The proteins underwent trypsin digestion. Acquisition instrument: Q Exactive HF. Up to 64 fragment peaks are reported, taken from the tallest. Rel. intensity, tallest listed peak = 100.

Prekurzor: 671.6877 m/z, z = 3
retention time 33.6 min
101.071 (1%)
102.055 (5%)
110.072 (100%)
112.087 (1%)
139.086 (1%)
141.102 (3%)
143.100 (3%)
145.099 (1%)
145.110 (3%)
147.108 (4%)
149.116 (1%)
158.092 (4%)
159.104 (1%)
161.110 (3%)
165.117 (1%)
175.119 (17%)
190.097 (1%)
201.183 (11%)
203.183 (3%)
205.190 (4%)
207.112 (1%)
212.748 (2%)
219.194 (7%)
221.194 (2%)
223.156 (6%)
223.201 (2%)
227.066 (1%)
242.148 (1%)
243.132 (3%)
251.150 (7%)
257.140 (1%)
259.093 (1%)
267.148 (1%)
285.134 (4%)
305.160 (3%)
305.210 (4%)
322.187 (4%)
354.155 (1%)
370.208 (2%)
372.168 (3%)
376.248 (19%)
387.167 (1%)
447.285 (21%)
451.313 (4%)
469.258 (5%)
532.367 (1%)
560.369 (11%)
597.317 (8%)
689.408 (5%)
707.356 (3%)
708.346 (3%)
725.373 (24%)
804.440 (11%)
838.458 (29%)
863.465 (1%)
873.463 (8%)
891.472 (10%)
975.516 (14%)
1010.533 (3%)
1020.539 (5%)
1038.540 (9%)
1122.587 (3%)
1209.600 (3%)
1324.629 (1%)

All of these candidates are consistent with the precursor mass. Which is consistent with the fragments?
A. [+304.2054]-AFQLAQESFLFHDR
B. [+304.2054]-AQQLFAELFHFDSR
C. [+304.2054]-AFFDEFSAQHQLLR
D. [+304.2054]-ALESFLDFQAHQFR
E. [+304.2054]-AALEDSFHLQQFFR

Choice E, [+304.2054]-AALEDSFHLQQFFR.

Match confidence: high
Fragment matches: 101.071 Imm-Q; 102.055 Imm-E; 110.072 Imm-H; 112.087 Imm-R-NH3; 158.092 y_1-NH3+; 175.119 y_1+; 223.156 int HL-CO; 242.148 int LQ; 243.132 int LE; 251.150 int HL; 257.140 int FH-CO; 285.134 int FH; 305.160 y_2-NH3+; 305.210 intact tag; 322.187 y_2+; 354.155 int SFH-H2O; 370.208 int LQQ; 372.168 int SFH; 376.248 b_1+; 447.285 b_2+; 469.258 y_3+; 532.367 a_3+; 560.369 b_3+; 597.317 y_4+; 689.408 b_4+; 708.346 y_5-NH3+; 725.373 y_5+; 804.440 b_5+; 838.458 y_6+; 873.463 b_6-H2O+; 891.472 b_6+; 975.516 y_7+; 1020.539 b_7-H2O+; 1038.540 b_7+; 1122.587 y_8+; 1209.600 y_9+; 1324.629 y_10+